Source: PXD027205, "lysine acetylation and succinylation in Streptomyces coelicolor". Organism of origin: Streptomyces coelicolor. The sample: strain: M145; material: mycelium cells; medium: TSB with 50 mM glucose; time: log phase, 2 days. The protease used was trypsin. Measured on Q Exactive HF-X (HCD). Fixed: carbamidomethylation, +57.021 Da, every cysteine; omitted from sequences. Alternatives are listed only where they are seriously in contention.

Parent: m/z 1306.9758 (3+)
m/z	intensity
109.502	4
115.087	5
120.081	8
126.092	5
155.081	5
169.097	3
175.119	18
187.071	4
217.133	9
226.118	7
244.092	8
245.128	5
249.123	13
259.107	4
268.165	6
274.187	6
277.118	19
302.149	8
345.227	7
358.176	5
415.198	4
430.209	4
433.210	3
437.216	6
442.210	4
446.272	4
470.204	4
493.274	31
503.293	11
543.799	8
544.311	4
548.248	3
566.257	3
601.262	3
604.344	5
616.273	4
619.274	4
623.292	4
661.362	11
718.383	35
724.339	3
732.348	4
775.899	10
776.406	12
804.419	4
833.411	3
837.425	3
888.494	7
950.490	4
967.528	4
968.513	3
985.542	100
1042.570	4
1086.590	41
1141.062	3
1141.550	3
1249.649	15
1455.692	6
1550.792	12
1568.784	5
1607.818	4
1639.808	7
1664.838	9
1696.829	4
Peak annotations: 175.119 = y1 +R; 274.187 = y2 +V; 345.227 = y3 +A; 446.272 = y4 +T; 503.293 = y5 +G; 604.344 = y6 +T; 661.362 = y7 +G; 718.383 = y8 +G; 888.494 = y9 +K(ac); 985.542 = y10 +P; 493.274 = y10 2+; 1086.590 = y11 +T; 543.799 = y11 2+; 1249.649 = y12 +Y; 1550.792 = y15 +PFG; 775.899 = y15 2+; 1607.818 = y16 +G; 804.419 = y16 2+; 1664.838 = y17 +G; 277.118 = b2 +EF; 433.210 = b4 +VG; 619.274 = b6 +EG; 732.348 = b7 +I; 833.411 = b8 +T; 1455.692 = b13; 1568.784 = b14 +I; 1639.808 = b15 +A; 1696.829 = b16 +G; 967.528 = y10-H2O; 968.513 = y10-NH3; 259.107 = b2-H2O; 358.176 = b3-H2O; 415.198 = b4-H2O; 601.262 = b6-H2O; 249.123 = a2; 155.081 = GP internal; 169.097 = PA internal; 187.071 = GE internal; 217.133 = PF-CO internal; 226.118 = AGP internal; 244.092 = NE internal; 245.128 = PF internal; 268.165 = PK(ac) internal; 302.149 = GPF internal; 430.209 = PAFN internal; 437.216 = AHLD internal; 566.257 = PFGYT internal; 616.273 = PAFNEG internal; 120.081 = immonium F; 126.092 = immonium K(ac)-NH3; 776.406 = y15 2+ isotope
ID: EFVGEGITWAHLDIAGPAFNEGGPFGYTPK(ac)GGTGTAVR
Match probability: 0.99
Other possibilities: none
Modified residues: acetylation on K30
Chemical formula: C179H260N46O54
Mass error: +1.1 ppm
Matched intensity: 91%
Cleavages seen: 24 of 37
Source protein: Probable cytosol aminopeptidase (pepA, Q9S2Q7)
Residues: 465-502
Taxon: Streptomyces coelicolor
Residues the ladder does not order: E1-F2, V3-G4, E5-G6, W9-D13, P17-E21, P24-G26